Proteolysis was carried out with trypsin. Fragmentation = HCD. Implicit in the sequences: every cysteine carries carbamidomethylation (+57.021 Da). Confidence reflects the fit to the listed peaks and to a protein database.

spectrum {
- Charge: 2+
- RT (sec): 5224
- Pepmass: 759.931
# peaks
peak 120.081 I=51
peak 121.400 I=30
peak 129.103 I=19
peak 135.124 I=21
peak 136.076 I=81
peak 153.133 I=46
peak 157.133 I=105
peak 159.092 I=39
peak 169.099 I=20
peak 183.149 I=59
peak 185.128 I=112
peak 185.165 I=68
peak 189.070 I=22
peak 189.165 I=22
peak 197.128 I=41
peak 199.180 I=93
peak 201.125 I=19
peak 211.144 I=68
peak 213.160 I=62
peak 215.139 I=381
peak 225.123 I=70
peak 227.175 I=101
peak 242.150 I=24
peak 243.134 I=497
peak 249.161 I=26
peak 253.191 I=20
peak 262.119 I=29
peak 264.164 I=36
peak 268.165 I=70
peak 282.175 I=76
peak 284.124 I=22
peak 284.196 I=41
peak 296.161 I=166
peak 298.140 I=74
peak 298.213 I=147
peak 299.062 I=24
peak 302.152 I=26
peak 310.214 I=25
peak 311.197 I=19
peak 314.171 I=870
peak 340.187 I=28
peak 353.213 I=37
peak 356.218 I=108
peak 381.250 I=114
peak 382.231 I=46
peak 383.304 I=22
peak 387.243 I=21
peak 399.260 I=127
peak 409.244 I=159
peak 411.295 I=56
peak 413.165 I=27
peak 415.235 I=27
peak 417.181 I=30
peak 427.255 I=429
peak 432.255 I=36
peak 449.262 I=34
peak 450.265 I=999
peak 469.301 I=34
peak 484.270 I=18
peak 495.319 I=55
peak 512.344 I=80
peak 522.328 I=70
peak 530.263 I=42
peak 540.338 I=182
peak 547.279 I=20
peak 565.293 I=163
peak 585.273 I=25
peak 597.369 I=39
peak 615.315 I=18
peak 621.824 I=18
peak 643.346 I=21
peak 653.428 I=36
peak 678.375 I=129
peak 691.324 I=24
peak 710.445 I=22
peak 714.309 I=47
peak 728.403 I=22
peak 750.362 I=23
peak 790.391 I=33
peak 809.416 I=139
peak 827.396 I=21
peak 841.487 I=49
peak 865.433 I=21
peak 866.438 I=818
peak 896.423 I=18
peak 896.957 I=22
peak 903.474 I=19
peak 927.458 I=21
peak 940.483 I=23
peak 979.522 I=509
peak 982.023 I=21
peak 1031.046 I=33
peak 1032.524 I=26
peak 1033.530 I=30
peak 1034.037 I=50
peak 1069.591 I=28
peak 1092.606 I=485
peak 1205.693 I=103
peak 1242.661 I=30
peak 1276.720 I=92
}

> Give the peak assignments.
153.133 y_1
282.175 y_2
353.213 y_3
450.265 y_4
565.293 y_5
678.375 y_6
809.416 y_7
866.438 y_8
979.522 y_9
1092.606 y_10
1205.693 y_11
1276.720 y_12
243.134 b_2
314.171 b_3
427.255 b_4
540.338 b_5
653.428 b_6
710.445 b_7
841.487 b_8
1069.591 b_10
135.124 y_1-H2O
264.164 y_2-H2O
432.255 y_4-H2O
547.279 y_5-H2O
225.123 b_2-H2O
296.161 b_3-H2O
409.244 b_4-H2O
522.328 b_5-H2O
215.139 a_2
399.260 a_4
512.344 a_5
157.133 internal LA-CO
169.099 internal PA
185.128 internal LA
189.070 internal GM
199.180 internal IL-CO
227.175 internal IL
284.124 internal DPA
284.196 internal LLG
298.140 internal PAE
298.213 internal LAI
302.152 internal LGM
411.295 internal LAIL
413.165 internal DPAE
415.235 internal LLGM
417.181 internal GMLD

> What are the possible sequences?
ELAILLGMLDPAEK(+6.02)
Chance of being right: 0.99